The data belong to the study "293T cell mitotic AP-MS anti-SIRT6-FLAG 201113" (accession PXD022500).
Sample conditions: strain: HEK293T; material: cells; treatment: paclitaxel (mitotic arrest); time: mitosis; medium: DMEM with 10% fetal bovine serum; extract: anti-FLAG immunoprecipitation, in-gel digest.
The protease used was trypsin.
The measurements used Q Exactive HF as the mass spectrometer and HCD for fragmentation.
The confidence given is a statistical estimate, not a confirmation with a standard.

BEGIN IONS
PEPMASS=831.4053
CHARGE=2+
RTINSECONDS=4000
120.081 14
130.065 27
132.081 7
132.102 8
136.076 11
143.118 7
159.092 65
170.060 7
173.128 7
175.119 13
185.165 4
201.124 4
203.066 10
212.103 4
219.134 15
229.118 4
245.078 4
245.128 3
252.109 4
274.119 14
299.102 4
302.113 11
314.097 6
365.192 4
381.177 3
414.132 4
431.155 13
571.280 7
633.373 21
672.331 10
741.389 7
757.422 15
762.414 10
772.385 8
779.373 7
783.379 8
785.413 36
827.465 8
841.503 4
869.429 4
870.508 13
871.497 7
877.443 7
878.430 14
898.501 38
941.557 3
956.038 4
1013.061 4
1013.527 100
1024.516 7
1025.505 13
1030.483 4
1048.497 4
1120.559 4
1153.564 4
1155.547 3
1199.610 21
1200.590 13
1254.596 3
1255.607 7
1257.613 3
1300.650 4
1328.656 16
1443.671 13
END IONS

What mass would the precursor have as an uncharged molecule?
Result 1660.796 Da; calc: (m/z − 1.00728) × 2.

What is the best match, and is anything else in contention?
GELRDTILDWEDSL, 0.99

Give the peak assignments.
{"y_1": 132.102, "immonium W": 159.092, "y_2-H2O": 201.124, "internal DS": 203.066, "y_2": 219.134, "internal LD": 229.118, "internal ED": 245.078, "internal DW-CO": 274.119, "internal DW": 302.113, "internal DWE": 431.155, "b_5": 571.280, "b_6": 672.331, "a_7": 757.422, "b_7": 785.413, "a_8": 870.508, "b_8": 898.501, "b_9": 1013.527, "b_10": 1199.610, "a_11": 1300.650, "b_11": 1328.656, "b_12": 1443.671}

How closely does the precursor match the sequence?
The error is +1.0 ppm relative to the theoretical m/z of 831.4045.